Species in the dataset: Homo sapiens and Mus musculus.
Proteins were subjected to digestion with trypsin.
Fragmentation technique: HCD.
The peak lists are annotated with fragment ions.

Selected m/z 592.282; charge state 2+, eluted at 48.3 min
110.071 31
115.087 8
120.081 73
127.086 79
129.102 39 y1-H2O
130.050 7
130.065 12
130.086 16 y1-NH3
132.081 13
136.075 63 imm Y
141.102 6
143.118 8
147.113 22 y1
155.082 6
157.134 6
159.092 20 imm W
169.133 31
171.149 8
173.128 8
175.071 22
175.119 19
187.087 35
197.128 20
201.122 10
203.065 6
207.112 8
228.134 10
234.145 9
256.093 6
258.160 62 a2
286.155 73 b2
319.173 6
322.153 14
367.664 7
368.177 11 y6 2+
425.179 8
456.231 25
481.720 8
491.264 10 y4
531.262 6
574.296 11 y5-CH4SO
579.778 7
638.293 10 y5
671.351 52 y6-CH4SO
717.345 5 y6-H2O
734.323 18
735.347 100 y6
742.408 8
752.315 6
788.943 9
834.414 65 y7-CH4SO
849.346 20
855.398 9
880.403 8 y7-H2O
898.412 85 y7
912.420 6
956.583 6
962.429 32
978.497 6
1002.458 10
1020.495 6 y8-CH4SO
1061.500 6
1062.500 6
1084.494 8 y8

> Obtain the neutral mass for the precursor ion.
Neutral mass: 1182.549 Da; formula: (m/z − 1.00728) × 2.

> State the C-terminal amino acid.
It is lysine (K).

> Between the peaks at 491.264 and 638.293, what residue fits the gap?
The gap equals 147.029 and corresponds to methionine (M) with oxidation, which has a residue mass of 147.035.

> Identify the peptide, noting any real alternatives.
VWYPM(ox)TGWK
Conf.: confident, 99%
Close rivals: none

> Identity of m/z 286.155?
What appears at m/z 286.155 is b2, namely the first 2 residues (VW), charge 1+.

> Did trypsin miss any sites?
Zero.

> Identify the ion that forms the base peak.
The ion y6 accounts for m/z 735.347: the last 6 residues (PMTGWK), charge 1+.